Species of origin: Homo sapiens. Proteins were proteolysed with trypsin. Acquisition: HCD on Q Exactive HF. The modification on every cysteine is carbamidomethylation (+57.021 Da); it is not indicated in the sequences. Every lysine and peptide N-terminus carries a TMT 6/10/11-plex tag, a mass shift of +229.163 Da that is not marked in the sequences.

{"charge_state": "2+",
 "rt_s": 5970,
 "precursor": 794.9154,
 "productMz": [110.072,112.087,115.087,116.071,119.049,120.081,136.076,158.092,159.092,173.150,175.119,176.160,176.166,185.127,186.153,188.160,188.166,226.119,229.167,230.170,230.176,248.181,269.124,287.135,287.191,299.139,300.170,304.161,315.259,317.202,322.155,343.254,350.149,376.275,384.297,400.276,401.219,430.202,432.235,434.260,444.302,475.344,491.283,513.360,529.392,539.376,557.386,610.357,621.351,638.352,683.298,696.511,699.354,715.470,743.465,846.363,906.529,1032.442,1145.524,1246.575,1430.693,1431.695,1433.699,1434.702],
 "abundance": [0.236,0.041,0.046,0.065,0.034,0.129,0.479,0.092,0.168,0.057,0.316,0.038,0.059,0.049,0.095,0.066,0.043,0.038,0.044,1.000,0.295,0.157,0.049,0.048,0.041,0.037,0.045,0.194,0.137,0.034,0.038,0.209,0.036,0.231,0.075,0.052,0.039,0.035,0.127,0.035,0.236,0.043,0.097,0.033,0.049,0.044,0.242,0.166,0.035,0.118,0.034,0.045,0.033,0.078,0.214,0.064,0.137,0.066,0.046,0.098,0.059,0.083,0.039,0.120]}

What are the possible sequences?
LTLWYYSEER
Confidence in the match: 99%

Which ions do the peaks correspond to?
imm R-NH3: 112.087
imm Y: 136.076
y1-NH3: 158.092
imm W: 159.092
y1: 175.119
cleaved tag: 230.170
y2-NH3: 287.135
y2: 304.161
a1: 315.259
b1: 343.254
int. TLW: 401.219
b2: 444.302
a3: 529.392
b3-H2O: 539.376
b3: 557.386
y5: 683.298
a4: 715.470
b4: 743.465
y6: 846.363
b5: 906.529
y7: 1032.442
y8: 1145.524
y9: 1246.575

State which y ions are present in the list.
y1, y2, y5, y6, y7, y8 and y9.

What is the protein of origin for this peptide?
Extended synaptotagmin-1 (ESYT1, Q9BSJ8), residues 977 to 986.

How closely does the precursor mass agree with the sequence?
Since the calculated m/z is 794.9141, the error works out to +1.7 ppm.

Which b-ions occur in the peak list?
b1, b2, b3, b4 and b5.